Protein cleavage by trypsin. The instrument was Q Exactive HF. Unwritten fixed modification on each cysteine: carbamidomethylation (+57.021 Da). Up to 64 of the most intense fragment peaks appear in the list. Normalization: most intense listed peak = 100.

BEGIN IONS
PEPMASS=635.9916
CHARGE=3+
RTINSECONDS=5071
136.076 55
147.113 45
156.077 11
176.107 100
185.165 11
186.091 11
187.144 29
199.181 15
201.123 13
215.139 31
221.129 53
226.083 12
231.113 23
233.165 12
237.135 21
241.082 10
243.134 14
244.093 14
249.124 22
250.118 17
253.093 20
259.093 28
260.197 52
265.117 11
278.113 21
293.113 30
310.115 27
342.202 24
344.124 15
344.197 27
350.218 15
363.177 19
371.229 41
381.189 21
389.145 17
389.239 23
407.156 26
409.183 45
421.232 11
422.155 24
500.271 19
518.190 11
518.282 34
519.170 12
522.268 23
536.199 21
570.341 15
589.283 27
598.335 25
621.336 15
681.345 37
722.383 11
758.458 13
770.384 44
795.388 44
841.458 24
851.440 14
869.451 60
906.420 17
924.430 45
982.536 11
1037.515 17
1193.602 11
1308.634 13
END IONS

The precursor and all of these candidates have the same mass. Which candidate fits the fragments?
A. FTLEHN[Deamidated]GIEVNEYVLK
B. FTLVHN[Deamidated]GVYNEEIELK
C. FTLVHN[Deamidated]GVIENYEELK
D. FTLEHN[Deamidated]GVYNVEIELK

Result: C, FTLVHN[Deamidated]GVIENYEELK. b and y ions matched to peaks: 3 for A, 10 for B, 15 for C and 4 for D.

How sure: high, 99%
Identified fragments: {"869.451": "b_8", "136.076": "immonium Y", "221.129": "a_2", "260.197": "y_2", "147.113": "y_1", "924.430": "y_7", "409.183": "int(VHN[Deamidated]G)", "795.388": "y_6", "770.384": "b_7", "371.229": "y_3-H2O", "681.345": "y_5", "518.282": "y_4", "215.139": "int(TL)", "293.113": "int(YE)", "187.144": "int(TL-CO)", "259.093": "int(EE)", "310.115": "int(HN[Deamidated]G)", "344.197": "b_3-H2O", "407.156": "int(ENY)", "598.335": "b_5", "841.458": "a_8", "342.202": "int(VIE)", "422.155": "int(YEE)", "231.113": "b_2-H2O", "389.239": "y_3", "249.124": "b_2", "237.135": "int(VH)", "278.113": "int(NY)", "536.199": "int(ENYE)", "253.093": "int(HN[Deamidated])", "500.271": "y_4-H2O", "1037.515": "y_8", "250.118": "int(NY-CO)", "906.420": "y_7-H2O", "389.145": "int(ENY-H2O)", "350.218": "int(LVH)", "570.341": "a_5", "851.440": "b_8-H2O", "243.134": "int(IE)", "244.093": "int(EN)", "1308.634": "y_11", "226.083": "int(EN-H2O)", "982.536": "b_9", "1193.602": "y_10", "265.117": "int(YE-CO)", "241.082": "int(EE-H2O)"}